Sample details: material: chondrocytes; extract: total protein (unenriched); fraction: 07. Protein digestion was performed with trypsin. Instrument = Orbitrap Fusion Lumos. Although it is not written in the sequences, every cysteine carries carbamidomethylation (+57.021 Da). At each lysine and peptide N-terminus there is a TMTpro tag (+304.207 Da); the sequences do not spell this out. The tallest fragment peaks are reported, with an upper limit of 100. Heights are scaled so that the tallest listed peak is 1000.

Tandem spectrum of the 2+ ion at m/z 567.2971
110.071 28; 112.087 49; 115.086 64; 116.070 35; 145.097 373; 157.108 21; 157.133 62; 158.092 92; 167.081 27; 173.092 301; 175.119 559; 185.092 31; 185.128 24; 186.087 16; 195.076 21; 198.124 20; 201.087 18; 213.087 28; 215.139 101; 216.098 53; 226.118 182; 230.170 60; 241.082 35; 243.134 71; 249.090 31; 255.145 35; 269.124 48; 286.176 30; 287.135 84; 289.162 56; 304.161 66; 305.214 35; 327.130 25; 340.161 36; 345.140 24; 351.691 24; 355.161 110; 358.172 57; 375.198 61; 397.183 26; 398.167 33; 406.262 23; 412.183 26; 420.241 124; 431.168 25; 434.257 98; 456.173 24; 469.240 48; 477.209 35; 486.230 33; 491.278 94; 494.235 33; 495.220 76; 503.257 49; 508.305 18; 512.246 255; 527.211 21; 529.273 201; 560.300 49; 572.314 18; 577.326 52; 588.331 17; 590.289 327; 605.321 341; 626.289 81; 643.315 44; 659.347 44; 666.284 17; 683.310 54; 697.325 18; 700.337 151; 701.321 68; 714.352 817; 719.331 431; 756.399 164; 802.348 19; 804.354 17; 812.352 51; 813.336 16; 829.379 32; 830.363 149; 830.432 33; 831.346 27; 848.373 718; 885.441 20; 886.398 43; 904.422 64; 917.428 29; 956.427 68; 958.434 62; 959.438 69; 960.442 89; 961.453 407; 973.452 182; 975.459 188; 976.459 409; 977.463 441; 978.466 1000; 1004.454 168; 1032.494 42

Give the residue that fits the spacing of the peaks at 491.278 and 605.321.
Delta = 114.043; match: asparagine (N) (residue mass 114.043).

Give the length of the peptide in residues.
Residues: 7.

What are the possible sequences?
N[Deamidated]ANPQER [98%]

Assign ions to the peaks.
mz,ion
112.087,R-NH3 immonium
157.108,y1-H2O
158.092,y1-NH3
175.119,y1
287.135,y2-NH3
304.161,y2
305.214,tag ion
340.161,internal-NPQ
355.161,internal-PQE
420.241,b1
491.278,b2
512.246,y4-NH3
529.273,y4
577.326,a3
605.321,b3
626.289,y5-NH3
643.315,y5
697.325,y6-NH3
714.352,y6
830.432,b5

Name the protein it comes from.
Scinderin (Scin, Q60604), residues 300 to 306.

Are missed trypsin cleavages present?
There are none.

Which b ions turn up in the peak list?
b1, b2, b3 and b5.

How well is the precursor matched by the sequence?
Since the calculated m/z is 567.2971, the error works out to -0.1 ppm.